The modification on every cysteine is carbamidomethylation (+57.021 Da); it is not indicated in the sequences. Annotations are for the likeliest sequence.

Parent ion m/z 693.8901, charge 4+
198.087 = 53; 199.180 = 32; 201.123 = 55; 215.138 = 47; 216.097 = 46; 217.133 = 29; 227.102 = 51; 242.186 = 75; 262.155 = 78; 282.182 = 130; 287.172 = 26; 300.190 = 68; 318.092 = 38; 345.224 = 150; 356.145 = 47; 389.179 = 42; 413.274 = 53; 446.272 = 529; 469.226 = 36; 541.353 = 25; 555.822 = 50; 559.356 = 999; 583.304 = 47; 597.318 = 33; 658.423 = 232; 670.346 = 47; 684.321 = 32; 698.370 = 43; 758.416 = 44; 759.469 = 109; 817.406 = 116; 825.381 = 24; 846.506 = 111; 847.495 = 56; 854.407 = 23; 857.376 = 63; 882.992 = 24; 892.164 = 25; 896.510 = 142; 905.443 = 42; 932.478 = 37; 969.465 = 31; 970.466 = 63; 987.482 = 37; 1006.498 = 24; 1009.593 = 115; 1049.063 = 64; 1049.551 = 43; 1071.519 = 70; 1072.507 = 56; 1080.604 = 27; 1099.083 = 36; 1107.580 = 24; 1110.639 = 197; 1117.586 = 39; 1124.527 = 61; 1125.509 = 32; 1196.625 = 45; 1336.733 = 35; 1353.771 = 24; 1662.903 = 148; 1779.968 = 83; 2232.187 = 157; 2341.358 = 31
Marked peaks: 201.12 int. SI | 215.14 int. IT | 227.10 int. PE | 242.19 int. LK | 282.18 b(3)-H2O | 300.19 b(3) | 345.22 y(3) | 356.15 int. PEE | 413.27 b(4) | 446.27 y(4) | 469.23 int. PEEI | 555.82 b(10)^2 | 559.36 y(5) | 583.30 int. PEKLD | 658.42 y(6) | 759.47 y(7) | 846.51 y(8) | 896.51 b(8) | 1009.59 b(9) | 1049.06 b(19)-H2O^2 | 1049.55 b(19)-NH3^2 | 1080.60 y(10) | 1099.08 b(20)-NH3^2 | 1110.64 b(10) | 1336.73 b(12) | 1662.90 y(15) | 1779.97 b(16) | 2232.19 y(20)
Sequence: VSILKPEEITPEKLDSFSTVITGIR (confidence 0.99)
PTMs: none
Formula: C125H210N30O40
Calculated mass: 2771.5321 Da
Error: -0.3 ppm
Share of listed intensity explained: 72%
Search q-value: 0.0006
Observed mass: 2771.531 Da
Residues the ladder does not order: V1-I3, P6-E8, P11-E12, K13-D15, G23-R25

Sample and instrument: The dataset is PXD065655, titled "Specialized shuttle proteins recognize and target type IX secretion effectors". Derived from Flavobacterium johnsoniae. The digesting enzyme was trypsin. Note that the instrument was Q Exactive Plus. Peaks come from MaxQuant's processed lists, in which most multiply charged fragments are given as 1+.